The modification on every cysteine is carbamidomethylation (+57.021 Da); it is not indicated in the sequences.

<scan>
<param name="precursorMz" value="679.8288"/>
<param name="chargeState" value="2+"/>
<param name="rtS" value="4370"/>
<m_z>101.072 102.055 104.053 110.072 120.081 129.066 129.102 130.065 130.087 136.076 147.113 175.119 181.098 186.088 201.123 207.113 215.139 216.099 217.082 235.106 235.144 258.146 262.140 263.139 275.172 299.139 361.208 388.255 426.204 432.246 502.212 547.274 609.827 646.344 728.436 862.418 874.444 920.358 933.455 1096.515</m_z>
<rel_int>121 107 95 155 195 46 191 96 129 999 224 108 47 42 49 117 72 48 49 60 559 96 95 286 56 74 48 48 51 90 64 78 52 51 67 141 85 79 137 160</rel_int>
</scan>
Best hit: VYYASEVDAVDK (almost certain)
Theoretical neutral mass: 1357.6402 Da; Explained intensity: 64%; Source protein: Decapping nuclease (eol-1, A5JYX9); Position in protein: 180-191; Organism: Caenorhabditis elegans; Observed mass: 1357.643 Da
Ion assignments: 147.113 y_1 +K; 262.140 y_2 +D; 361.208 y_3 +V; 432.246 y_4 +A; 547.274 y_5 +D; 646.344 y_6 +V; 862.418 y_8 +SE; 933.455 y_9 +A; 1096.515 y_10 +Y; 263.139 b_2 +VY; 426.204 b_3 +Y; 129.102 y_1-18; 130.087 y_1-17; 235.144 a_2; 217.082 int SE; 102.055 E immonium; 136.076 Y immonium

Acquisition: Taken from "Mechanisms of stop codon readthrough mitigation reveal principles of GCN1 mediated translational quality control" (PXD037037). Species listed for the study: Caenorhabditis elegans and Homo sapiens. Digestion of the proteins employed trypsin. The measurements used Q Exactive HF as the mass spectrometer and HCD for fragmentation.